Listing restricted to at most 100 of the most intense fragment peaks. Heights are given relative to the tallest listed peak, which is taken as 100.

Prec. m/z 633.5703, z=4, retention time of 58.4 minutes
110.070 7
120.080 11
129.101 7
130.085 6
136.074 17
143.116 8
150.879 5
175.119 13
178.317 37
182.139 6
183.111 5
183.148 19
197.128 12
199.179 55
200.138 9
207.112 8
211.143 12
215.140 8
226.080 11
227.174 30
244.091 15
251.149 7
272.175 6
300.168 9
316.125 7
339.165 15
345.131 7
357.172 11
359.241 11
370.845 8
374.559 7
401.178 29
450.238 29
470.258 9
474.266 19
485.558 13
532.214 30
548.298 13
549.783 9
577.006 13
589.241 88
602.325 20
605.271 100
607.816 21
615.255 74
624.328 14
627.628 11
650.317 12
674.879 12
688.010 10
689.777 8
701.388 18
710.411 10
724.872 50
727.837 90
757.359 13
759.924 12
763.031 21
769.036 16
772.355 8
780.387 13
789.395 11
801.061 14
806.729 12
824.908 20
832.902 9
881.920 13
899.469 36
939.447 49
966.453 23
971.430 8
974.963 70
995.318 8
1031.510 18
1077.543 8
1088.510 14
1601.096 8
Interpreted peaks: 110.070 immonium H | 120.080 immonium F | 175.119 y1+ | 199.179 a2+ | 227.174 b2+ | 359.241 y3+ | 470.258 b4+ | 474.266 y4+ | 602.325 y5+ | 607.816 y10++ | 650.317 y17+++ | 688.010 y18+++ | 701.388 y6+ | 724.872 y12++ | 769.036 y20+++ | 780.387 y13-H2O++ | 789.395 y13++ | 806.729 y21+++ | 824.908 y14++ | 881.920 y15++ | 939.447 y16++ | 966.453 y17-NH3++ | 974.963 y17++ | 1031.510 y18++ | 1088.510 y19++
What it could be:
* ILENLAN(deam)NAEPHHFTQVQDAIR 0.75
* ILENLANN(deam)AEPHHFTQVQDAIR 0.20
Same sequence; the site is what is uncertain.
From protein: Uncharacterized protein (FGENESH: predicted gene_10.91, A0A0K3CKD2)

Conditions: Organisms in this study: Yarrowia lipolytica and Rhodotorula toruloides. Sample details: strain: IFO0880; material: cells; method: label-free data-dependent acquisition, Orbitrap Fusion Lumos. Digested with trypsin. Ions fragmented via HCD.